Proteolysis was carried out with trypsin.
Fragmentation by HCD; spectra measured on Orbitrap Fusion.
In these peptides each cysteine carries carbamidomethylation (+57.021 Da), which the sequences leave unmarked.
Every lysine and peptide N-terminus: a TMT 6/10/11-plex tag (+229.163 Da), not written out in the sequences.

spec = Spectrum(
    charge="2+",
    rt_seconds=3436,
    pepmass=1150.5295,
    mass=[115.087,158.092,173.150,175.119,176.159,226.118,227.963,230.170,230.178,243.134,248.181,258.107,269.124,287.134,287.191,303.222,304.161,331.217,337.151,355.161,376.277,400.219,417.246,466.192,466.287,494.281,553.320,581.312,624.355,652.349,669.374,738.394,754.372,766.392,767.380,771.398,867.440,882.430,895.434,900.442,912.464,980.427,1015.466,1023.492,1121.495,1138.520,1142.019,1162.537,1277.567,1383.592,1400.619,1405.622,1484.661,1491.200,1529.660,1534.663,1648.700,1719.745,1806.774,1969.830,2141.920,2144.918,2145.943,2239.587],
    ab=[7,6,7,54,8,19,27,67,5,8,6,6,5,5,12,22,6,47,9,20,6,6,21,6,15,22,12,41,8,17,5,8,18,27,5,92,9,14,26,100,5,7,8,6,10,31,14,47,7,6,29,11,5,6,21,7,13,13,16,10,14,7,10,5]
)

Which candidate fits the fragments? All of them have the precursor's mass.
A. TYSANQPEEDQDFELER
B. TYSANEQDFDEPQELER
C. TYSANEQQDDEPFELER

TYSANEQDFDEPQELER, listed as B. b and y ion matches: 13 for A, 24 for B and 17 for C.

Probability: 99%
Assignments: 158.092 (y1-NH3), 175.119 (y1), 226.118 (internal-PQ), 230.170 (cleaved tag), 243.134 (internal-EL), 258.107 (internal-EQ), 287.134 (y2-NH3), 303.222 (a1), 304.161 (y2), 331.217 (b1), 337.151 (internal-EPQ-H2O), 355.161 (internal-EPQ), 400.219 (y3-NH3), 417.246 (y3), 466.287 (a2), 494.281 (b2), 553.320 (a3), 581.312 (b3), 624.355 (a4), 652.349 (b4), 738.394 (a5), 754.372 (y6-NH3), 766.392 (b5), 771.398 (y6), 867.440 (a6), 882.430 (y7-H2O), 895.434 (b6), 900.442 (y7), 1015.466 (y8), 1023.492 (b7), 1121.495 (b8-NH3), 1138.520 (b8), 1142.019 (p-NH3++), 1162.537 (y9), 1277.567 (y10), 1383.592 (b10-NH3), 1400.619 (b10), 1405.622 (y11), 1529.660 (b11), 1534.663 (y12), 1648.700 (y13), 1719.745 (y14), 1806.774 (y15), 1969.830 (y16)